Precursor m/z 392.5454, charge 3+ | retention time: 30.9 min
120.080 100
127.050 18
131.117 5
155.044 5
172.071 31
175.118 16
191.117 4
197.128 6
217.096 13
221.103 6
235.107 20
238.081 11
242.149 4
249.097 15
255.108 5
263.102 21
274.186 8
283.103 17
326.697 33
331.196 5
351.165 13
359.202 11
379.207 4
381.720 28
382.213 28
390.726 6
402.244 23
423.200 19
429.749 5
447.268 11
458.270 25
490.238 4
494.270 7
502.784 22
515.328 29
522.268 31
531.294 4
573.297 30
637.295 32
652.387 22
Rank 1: D[Dehydrated]GQLQHIQVR - probable
Modifications: dehydration on D1; Chemical formula: C50H82N18O15; Monoisotopic mass: 1174.6207 Da; Explained intensity: 36%; Bonds covered: 8 of 9; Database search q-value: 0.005; Protein: Putative 2-alkenal reductase (NVIE_011300, A0A060HP70); Location: 386-395; Taxon: Nitrososphaera viennensis; Order not shown by the fragments: D1-G2
Explained peaks: y1 (175.118) | y2 (274.186) | y3 (402.244) | y4 (515.328) | y5 (652.387) | y5²⁺ (326.697) | y6²⁺ (390.726) | y7²⁺ (447.268) | b2 (155.044) | b3 (283.103) | y6-NH3²⁺ (382.213) | y8-NH3²⁺ (502.784) | y9-NH3²⁺ (531.294) | a2 (127.050) | a3 (255.108) | internal LQH (379.207)

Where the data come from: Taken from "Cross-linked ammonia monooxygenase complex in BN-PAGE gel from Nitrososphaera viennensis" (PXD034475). The biological material was derived from Nitrososphaera viennensis EN76. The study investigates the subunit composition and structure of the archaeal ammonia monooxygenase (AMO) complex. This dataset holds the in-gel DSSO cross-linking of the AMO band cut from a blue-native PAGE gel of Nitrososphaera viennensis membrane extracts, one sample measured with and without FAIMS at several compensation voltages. Enzyme: trypsin. Spectra from Q Exactive HF, fragmentation method HCD.